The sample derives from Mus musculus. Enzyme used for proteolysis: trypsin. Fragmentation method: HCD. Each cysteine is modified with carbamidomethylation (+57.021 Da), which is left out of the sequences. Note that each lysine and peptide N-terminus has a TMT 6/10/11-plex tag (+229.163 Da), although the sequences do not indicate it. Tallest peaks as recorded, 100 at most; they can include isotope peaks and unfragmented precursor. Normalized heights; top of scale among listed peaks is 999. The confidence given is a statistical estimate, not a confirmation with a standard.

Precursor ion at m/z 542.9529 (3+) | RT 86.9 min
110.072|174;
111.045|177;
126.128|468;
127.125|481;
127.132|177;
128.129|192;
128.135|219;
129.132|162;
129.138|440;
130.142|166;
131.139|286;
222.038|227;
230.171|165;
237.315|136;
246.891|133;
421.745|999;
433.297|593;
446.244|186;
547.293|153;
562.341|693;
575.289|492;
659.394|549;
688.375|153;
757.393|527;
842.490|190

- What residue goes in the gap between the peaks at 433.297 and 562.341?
  Delta = 129.044; match: glutamate (E) (residue mass 129.043).

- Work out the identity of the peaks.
  433.297 -> y2 +GK; 562.341 -> y3 +E; 659.394 -> y4 +P; 446.244 -> b2 +SE; 575.289 -> b3 +E; 688.375 -> b4 +L; 757.393 -> b5-H3PO4; 547.293 -> a3; 230.171 -> whole tag; 126.128 -> reporter; 127.125 -> reporter; 127.132 -> reporter; 128.129 -> reporter; 128.135 -> reporter; 129.132 -> reporter; 129.138 -> reporter; 130.142 -> reporter; 131.139 -> reporter

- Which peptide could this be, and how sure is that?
  SEELS[Phospho]LPEGK
Certainty: 99%
Alternatives: none found

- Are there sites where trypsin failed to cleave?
  None present.